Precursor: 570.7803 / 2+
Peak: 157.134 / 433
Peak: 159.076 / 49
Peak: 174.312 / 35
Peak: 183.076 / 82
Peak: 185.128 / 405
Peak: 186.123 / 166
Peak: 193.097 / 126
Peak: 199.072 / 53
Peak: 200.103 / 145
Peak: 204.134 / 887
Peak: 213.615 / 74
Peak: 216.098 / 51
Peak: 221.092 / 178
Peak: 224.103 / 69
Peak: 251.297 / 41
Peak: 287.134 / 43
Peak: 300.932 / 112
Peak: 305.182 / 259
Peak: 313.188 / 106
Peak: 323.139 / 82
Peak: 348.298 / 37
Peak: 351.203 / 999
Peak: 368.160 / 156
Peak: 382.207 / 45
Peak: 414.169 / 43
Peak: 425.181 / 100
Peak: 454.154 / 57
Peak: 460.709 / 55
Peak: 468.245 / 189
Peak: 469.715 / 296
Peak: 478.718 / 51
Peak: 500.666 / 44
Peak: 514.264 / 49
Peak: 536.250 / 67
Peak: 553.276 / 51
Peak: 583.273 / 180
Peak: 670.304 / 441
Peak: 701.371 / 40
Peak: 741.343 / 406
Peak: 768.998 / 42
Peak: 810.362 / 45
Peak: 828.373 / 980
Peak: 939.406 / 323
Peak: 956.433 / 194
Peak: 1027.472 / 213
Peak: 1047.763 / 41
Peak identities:
| m/z | ion |
|---|---|
| 204.134 | y2 |
| 305.182 | y3 |
| 468.245 | y4 |
| 583.273 | y5 |
| 670.304 | y6 |
| 741.343 | y7 |
| 828.373 | y8 |
| 956.433 | y9 |
| 478.718 | y9++ |
| 1027.472 | y10 |
| 185.128 | b2 |
| 313.188 | b3 |
| 186.123 | y2-H2O |
| 810.362 | y8-H2O |
| 939.406 | y9-NH3 |
| 469.715 | y9-H2O++ |
| 382.207 | b4-H2O |
| 157.134 | a2 |
| 159.076 | internal SA |
| 200.103 | internal AQ |
| 216.098 | internal QS |
| 287.134 | internal AQS |
Candidate: LAQSASDYTGK 99%
PTMs: none | Formula: C48H77N13O19 | Calculated mass: 1139.5459 Da | Bond coverage: 9 of 10 | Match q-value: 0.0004

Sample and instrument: Sample details: organism: Botrytis cinerea; strain: B05.10; material: mycelium; genotype: wild type; medium: YEPD; extract: anti-lactyllysine enriched tryptic peptides. Proteolysis was carried out with trypsin. Fragmentation was carried out by HCD, with Q Exactive HF as the instrument.